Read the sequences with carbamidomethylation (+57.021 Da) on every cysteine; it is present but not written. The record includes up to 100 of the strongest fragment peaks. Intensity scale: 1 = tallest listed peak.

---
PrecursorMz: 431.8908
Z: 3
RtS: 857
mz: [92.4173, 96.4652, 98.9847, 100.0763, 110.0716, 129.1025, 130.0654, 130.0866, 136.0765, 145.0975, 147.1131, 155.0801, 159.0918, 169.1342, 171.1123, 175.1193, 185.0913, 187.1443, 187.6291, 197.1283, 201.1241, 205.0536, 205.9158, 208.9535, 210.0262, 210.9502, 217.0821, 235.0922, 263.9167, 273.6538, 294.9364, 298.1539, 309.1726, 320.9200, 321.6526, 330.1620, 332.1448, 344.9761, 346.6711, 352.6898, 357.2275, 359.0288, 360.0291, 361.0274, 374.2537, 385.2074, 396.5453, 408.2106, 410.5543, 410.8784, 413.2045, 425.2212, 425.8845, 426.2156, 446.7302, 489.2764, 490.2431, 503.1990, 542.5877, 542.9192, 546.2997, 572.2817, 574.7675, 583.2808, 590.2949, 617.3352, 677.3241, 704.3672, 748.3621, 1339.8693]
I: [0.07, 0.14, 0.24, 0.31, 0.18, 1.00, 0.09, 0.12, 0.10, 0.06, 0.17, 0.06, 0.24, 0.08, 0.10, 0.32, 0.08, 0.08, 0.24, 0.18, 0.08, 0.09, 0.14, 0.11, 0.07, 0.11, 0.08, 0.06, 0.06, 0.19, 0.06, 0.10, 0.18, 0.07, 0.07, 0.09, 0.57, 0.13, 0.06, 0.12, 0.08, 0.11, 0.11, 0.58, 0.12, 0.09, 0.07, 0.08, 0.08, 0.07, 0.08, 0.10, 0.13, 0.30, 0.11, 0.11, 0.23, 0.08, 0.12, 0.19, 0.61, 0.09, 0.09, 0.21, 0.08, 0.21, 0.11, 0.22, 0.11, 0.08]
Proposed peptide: KWSSTSAGDAKR 99%
Chemical formula: C54H88N18O19; Theoretical neutral mass: 1292.6473 Da; Matched intensity: 39%; Bond coverage: 9 of 11; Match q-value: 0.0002; From protein: Pyruvate kinase (WBGene00108891, A0A2A6BV53); Organism: Pristionchus pacificus
Peaks accounted for: 159.0918 [imm. W], 175.1193 [y1], 187.6291 [y3^2], 273.6538 [y5^2], 298.1539 [b2-NH3], 309.1726 [y6^2], 330.1620 [b6-H2O^2], 352.6898 [y7^2], 357.2275 [y3-NH3], 374.2537 [y3], 425.8845 [prec-H2O^3], 426.2156 [prec-NH3^3], 446.7302 [y9^2], 489.2764 [y4], 490.2431 [y10^2], 546.2997 [y5], 572.2817 [b5-H2O], 574.7675 [y11-NH3^2], 583.2808 [y11^2], 590.2949 [b5], 617.3352 [y6], 677.3241 [b6], 704.3672 [y7], 748.3621 [b7]

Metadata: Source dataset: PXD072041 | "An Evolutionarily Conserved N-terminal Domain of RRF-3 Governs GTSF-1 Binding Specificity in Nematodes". Species in the dataset: Caenorhabditis briggsae and Pristionchus pacificus. Recorded for this sample: material: whole animals (gravid adults); genotype: wild type; treatment: IgG control (rabbit IgG); time: adult; extract: immunoprecipitation. The protein sample was treated with trypsin for digestion. Recorded with HCD fragmentation (instrument: Q Exactive Plus).